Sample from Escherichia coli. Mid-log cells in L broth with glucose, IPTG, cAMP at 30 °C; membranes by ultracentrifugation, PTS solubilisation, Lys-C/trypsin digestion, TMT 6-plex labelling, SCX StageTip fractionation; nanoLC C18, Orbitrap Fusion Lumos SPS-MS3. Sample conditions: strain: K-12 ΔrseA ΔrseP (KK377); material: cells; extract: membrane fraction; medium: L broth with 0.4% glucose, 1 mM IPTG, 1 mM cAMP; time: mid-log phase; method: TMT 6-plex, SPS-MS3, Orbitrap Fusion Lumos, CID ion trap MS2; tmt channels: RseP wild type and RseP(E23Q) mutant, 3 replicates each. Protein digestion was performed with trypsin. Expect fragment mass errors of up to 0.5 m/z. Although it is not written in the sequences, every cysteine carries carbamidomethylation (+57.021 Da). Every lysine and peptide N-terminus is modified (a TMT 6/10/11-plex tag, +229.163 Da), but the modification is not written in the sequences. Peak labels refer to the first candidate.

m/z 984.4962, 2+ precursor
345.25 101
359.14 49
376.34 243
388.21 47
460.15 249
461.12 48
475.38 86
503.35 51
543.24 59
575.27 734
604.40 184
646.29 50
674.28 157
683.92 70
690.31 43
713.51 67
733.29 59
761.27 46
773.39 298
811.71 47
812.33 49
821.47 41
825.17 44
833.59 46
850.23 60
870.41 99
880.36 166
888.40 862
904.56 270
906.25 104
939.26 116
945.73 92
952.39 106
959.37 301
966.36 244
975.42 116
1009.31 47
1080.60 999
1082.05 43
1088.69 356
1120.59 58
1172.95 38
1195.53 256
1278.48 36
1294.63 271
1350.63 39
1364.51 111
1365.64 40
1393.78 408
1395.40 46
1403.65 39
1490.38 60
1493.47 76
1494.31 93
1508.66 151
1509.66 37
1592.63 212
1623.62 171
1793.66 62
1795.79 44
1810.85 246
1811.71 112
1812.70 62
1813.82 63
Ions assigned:
ion	m/z
y1 +K	376.34
y2 +V	475.38
y3 +E	604.40
y4 +E	733.29
y5 +F	880.36
y6 +E	1009.31
y7 +A	1080.60
y8 +D	1195.53
y9 +V	1294.63
y10 +V	1393.78
y11 +D	1508.66
y12 +D	1623.62
y12++	812.33
b1 +D	345.25
b2 +D	460.15
b3 +D	575.27
b4 +V	674.28
b5 +V	773.39
b6 +D	888.40
b7 +A	959.37
b8 +E	1088.69
b10 +FE	1364.51
b11 +E	1493.47
b12 +V	1592.63
y1-NH3	359.14
b6-H2O	870.41
a4	646.29
p-H2O++	975.42
b2 isotope	461.12
b10 isotope	1365.64
y11 isotope	1509.66
Rank 1: DDDVVDAEFEEVK
Confidence: firm
Not ruled out: -
Elemental formula: C80[13C]8H136N16[15N]2O32 | Calculated mass: 1966.9777 Da | Matched intensity: 73% | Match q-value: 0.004 | Observed mass: 1966.978 Da | Stretches of unproven order: none